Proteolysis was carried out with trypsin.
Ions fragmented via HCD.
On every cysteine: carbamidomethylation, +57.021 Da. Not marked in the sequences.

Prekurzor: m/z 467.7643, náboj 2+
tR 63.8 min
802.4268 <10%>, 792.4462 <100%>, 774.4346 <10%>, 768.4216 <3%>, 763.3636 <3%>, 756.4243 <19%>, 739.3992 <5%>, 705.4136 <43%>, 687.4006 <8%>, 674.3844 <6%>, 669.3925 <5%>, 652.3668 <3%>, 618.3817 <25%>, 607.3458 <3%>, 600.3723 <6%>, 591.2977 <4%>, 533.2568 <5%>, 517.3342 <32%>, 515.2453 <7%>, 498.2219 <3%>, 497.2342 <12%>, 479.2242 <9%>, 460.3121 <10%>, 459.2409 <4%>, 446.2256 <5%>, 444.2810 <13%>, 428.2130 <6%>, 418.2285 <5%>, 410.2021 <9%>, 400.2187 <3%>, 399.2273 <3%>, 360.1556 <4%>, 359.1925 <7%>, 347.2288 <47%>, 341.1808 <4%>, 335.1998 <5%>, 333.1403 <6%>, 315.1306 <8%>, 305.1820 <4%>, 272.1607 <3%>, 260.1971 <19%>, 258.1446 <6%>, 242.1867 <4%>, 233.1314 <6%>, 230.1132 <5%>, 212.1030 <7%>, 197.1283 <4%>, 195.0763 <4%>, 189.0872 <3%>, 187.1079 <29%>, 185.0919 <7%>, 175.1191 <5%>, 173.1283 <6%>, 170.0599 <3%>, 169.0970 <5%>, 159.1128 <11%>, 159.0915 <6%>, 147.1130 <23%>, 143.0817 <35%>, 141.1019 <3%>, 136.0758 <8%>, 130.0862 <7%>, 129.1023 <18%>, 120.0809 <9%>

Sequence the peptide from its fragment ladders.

The precursor has m/z 467.7643 and charge 2+, which gives a neutral mass of 933.514 Da.

y-ion series, C-terminus onward, starting at 19.018 (water plus a proton):
y1 147.1130: +128.0952 = K
y2 260.1971: +113.0841 = L/I
y3 347.2288: +87.0317 = S
y4 460.3121: +113.0833 = L/I
y5 517.3342: +57.0221 = G
y6 618.3817: +101.0475 = T
y7 705.4136: +87.0319 = S
y8 792.4462: +87.0326 = S
End of the y ladder to MH+: 142.08 = tentatively A + A

The b series is read from the N-terminus and starts from a proton (1.007):
b ion 143.0817: +142.0744 = tentatively A + A
b ion 230.1132: +87.0315 = S

Sequence with mass gaps: [gap 142.0744]SSTGLSLK. L stands for leucine or isoleucine, which have the same mass.

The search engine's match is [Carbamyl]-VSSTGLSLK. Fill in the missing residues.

Gap 142.0744 -> [Carbamyl]-V (142.074)
Its calculated mass is 933.513 Da, and the precursor gives 933.514.

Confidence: very strong, 99%
Interpreted peaks: 129.10 (y1-H2O); 130.09 (y1-NH3); 143.08 (b1); 147.11 (y1); 189.09 (internal ST); 212.10 (b2-H2O); 230.11 (b2); 242.19 (y2-H2O); 258.14 (internal GLS); 260.20 (y2); 272.16 (internal TGL); 333.14 (internal SSTG); 347.23 (y3); 359.19 (internal STGL); 460.31 (y4); 517.33 (y5); 600.37 (y6-H2O); 618.38 (y6); 687.40 (y7-H2O); 705.41 (y7); 774.43 (y8-H2O); 792.45 (y8)